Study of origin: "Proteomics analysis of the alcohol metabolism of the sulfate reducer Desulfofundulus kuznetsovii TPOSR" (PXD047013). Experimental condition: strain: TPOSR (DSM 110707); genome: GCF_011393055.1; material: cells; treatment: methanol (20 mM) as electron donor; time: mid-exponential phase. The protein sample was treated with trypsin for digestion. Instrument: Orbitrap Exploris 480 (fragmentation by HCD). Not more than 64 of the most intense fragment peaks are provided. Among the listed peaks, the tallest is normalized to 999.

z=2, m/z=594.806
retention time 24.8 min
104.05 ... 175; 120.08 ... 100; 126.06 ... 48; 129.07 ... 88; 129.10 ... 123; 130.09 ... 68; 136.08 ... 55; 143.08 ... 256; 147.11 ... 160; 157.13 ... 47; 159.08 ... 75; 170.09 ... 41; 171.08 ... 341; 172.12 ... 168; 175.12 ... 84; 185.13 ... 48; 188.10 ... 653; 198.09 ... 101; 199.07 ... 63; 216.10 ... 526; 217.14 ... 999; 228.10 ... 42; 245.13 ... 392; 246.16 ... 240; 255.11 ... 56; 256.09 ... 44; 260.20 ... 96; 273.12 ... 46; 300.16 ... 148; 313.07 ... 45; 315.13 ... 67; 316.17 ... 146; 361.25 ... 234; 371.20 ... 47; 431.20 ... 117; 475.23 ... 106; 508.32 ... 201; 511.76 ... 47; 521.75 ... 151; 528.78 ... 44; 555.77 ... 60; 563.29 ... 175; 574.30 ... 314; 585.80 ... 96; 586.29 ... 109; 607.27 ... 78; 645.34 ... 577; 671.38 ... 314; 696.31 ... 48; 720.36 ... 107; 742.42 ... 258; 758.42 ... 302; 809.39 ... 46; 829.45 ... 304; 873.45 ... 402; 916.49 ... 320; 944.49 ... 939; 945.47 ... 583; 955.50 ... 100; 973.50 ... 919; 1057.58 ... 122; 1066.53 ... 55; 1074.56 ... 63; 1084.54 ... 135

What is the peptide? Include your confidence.
MLADLAVNDAR
Confidence: 90%

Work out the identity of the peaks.
ion	m/z
Imm-M	104.05
y1+	175.12
a2+	217.14
b2+	245.13
y2+	246.16
internal-LAD	300.16
b3+	316.17
y7-NH3++	371.20
b4+	431.20
y4+	475.23
y5+	574.30
prec-H2O++	585.80
prec-NH3++	586.29
y6+	645.34
y7+	758.42
y8+	873.45
y9+	944.49
y10+	1057.58

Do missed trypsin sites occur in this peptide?
It has none.

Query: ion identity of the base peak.
That's a2+ at m/z 217.14, in other words the first 2 residues (ML), charge 1+, minus CO.

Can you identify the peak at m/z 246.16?
It is y2+ at m/z 246.16: the last 2 residues (AR), charge 1+.

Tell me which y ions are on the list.
y1, y2, y4, y5, y6, y7, y8, y9 and y10.